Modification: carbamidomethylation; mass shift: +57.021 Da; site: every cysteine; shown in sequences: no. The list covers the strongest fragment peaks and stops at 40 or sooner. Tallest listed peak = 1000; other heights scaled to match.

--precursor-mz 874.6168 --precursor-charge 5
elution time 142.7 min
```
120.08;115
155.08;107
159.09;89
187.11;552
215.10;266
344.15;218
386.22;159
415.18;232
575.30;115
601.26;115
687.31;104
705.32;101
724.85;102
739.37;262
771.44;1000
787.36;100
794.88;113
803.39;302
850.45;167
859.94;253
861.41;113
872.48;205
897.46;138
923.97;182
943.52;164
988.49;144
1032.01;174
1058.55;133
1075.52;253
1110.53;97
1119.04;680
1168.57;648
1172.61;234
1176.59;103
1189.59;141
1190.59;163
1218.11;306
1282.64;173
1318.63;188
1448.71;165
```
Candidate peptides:
1. DVEAWFNTQTEELNQQVVSSSEQLQCCQTEIIELRR selected as M+1, tentative, 45%
2. DVEAWFNTQTEELNQQ[Deamidated]VVSSSEQLQCCQTEIIELRR, doubtful, 15%
3. DVEAWFN[Deamidated]TQTEELNQQVVSSSEQLQCCQTEIIELRR, doubtful, 5%
4. DVEAWFNTQTEELN[Deamidated]QQVVSSSEQLQCCQTEIIELRR, doubtful, 5%
Observed mass: 4368.048 Da (M+1 peak)
Peaks accounted for, assuming the first:
739.37	y11^2+
803.39	y12^2+ +Q
859.94	y13^2+ +L
923.97	y14^2+ +Q
988.49	y15^2+ +E
1032.01	y16^2+ +S
1075.52	y17^2+ +S
1119.04	y18^2+ +S
1168.57	y19^2+ +V
1218.11	y20^2+ +V
1318.63	y32^3+
215.10	b2 +DV
344.15	b3 +E
415.18	b4 +A
601.26	b5 +W
794.88	y12-NH3^2+
1110.53	y18-NH3^2+
187.11	a2
120.08	Imm-F
159.09	Imm-W

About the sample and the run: Sample source (organism): Homo sapiens. Recorded for this sample: material: stimulated saliva; extract: LysC and trypsin digest; method: nano-LC C18 reversed phase, Q Exactive HF, top12 DDA HCD. Protease: trypsin. Fragmented using HCD.